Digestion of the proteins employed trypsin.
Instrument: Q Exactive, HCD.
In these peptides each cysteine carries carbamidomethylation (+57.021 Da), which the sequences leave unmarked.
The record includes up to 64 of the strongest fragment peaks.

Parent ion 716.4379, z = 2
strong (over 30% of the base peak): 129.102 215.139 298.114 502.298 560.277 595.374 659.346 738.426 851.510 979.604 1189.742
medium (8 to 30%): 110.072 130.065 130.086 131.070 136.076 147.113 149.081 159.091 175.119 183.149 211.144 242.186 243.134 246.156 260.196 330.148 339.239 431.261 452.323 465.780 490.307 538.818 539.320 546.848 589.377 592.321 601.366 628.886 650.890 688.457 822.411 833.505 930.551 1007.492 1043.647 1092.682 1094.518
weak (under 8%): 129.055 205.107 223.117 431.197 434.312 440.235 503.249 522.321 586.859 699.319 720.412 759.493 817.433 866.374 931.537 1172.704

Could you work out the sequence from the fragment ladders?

Neutral mass 1430.861 Da (precursor m/z 716.4379, 2+).

y series from the C-terminal end, starting value H2O + H+ (19.018):
y1 147.113: +128.095 = K
y2 260.196: +113.083 = L/I
y4 431.261: +171.065 = a gap, perhaps G + N
y5 502.298: +71.037 = A
y6 601.366: +99.068 = V
y7 738.426: +137.060 = H
y8 851.510: +113.084 = L/I
y9 979.604: +128.094 = K
y10 1092.682: +113.078 = L/I
y11 1189.742: +97.060 = P
How far from the last y ion to MH+? 242.13 = a gap, perhaps E + L/I, or K + N

From these steps alone: <gap 242.13>PLKLHVA<gap 171.065>LK. L is written for L/I.

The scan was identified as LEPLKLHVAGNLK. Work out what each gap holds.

Gap 242.13 -> LE (242.127)
Gap 171.065 -> GN (171.064)
The whole peptide comes to 1430.861 Da, against 1430.861 measured.

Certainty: 0.99
Ions assigned: 147.113 [y1], 260.196 [y2], 431.261 [y4], 502.298 [y5], 601.366 [y6], 738.426 [y7], 851.510 [y8], 979.604 [y9], 490.307 [y9++], 1092.682 [y10], 546.848 [y10++], 1189.742 [y11], 595.374 [y11++], 243.134 [b2], 129.102 [y1-H2O], 130.086 [y1-NH3], 242.186 [y2-H2O], 1172.704 [y11-NH3], 586.859 [y11-NH3++], 650.890 [y12-H2O++], 215.139 [a2], 183.149 [int PL-CO], 211.144 [int PL], 339.239 [int PLK], 452.323 [int PLKL], 110.072 [imm. H]